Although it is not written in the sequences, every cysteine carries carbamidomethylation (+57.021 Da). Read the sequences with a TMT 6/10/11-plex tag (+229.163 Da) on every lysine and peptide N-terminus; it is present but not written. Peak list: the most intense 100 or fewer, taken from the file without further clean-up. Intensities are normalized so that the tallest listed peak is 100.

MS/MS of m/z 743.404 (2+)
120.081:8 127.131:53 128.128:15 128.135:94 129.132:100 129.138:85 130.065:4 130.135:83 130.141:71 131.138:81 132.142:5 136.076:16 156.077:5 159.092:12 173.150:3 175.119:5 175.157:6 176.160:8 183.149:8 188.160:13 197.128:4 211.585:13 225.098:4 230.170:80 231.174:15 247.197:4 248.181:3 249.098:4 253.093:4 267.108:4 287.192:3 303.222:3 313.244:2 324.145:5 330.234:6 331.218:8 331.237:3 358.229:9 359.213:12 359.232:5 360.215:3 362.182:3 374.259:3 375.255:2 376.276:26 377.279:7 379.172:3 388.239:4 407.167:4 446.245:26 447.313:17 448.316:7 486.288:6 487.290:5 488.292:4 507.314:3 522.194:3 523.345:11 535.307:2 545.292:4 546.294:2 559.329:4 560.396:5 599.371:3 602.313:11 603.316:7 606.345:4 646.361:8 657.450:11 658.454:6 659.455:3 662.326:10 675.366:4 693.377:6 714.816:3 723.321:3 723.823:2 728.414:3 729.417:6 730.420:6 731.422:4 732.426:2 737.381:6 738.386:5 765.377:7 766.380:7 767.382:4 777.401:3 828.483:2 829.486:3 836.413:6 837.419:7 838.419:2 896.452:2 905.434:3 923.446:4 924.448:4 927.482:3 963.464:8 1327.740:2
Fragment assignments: 376.276 [y1 +K], 523.345 [y2 +F], 927.482 [y6], 331.218 [b1 +T], 446.245 [b2 +D], 559.329 [b3 +I], 646.361 [b4 +S], 777.401 [b5 +M], 963.464 [b7 +AD], 303.222 [a1], 120.081 [immonium F], 230.170 [whole tag], 127.131 [reporter], 128.128 [reporter], 128.135 [reporter], 129.132 [reporter], 129.138 [reporter], 130.135 [reporter], 130.141 [reporter], 131.138 [reporter], 132.142 [reporter M+1], 231.174 [whole tag M+1], 377.279 [y1 M+1]
Best hit: TDISMADFK
Estimated confidence: secure
PTMs: only the fixed ones | Theoretical neutral mass: 1484.7951 Da | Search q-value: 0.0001 | Protein's organism: Mus musculus | Measured neutral mass: 1484.793 Da

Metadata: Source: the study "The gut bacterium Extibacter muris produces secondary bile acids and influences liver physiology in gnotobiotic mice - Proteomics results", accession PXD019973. Taxon: Mus musculus. Protease for the digest: trypsin. Which instrument? Q Exactive HF.